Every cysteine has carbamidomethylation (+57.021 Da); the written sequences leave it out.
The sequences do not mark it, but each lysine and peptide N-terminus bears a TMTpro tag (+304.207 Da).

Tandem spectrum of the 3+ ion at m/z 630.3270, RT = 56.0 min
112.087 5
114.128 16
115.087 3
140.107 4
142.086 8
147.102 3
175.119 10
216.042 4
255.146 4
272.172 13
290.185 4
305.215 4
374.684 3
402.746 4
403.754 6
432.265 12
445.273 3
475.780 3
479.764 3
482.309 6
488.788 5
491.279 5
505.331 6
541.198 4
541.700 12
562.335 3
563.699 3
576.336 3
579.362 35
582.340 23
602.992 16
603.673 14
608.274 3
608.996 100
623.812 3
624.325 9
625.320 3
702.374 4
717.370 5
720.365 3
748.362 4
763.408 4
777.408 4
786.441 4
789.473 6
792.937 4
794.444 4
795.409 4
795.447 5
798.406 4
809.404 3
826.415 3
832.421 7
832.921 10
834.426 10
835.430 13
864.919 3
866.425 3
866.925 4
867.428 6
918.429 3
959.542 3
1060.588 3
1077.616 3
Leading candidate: SLY(+79.97)TSM(+15.99)ARPPLPR
Confidence in the match: secure
Calculated monoisotopic mass: 1887.9603 Da; Backbone bonds with an ion: 7 of 12; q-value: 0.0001; Order taken from the database: S1-L2, T4-M6, A7-R8, P10-L11
Marked peaks: {"175.119": "y1", "272.172": "y2", "482.309": "y4", "579.362": "y5", "290.185": "y5 2+", "403.754": "y7 2+", "505.331": "b2", "748.362": "b3", "809.404": "b11 2+", "255.146": "y2-NH3", "562.335": "y5-NH3", "789.473": "y7-NH3", "1077.616": "y10-CH4SO", "918.429": "b5-H2O", "720.365": "a3", "608.996": "precursor-CH4SO 3+", "624.325": "precursor-H2O 3+", "112.087": "R-NH3 immonium", "216.042": "Y(ph) immonium", "305.215": "intact tag"}

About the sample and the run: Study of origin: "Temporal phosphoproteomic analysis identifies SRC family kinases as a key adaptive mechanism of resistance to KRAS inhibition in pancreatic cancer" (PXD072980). This sample is of Homo sapiens origin. Experimental condition: strain: Panc 04.03; material: pancreatic cancer cells. Digested with trypsin. These are HCD spectra acquired on Orbitrap Exploris 480.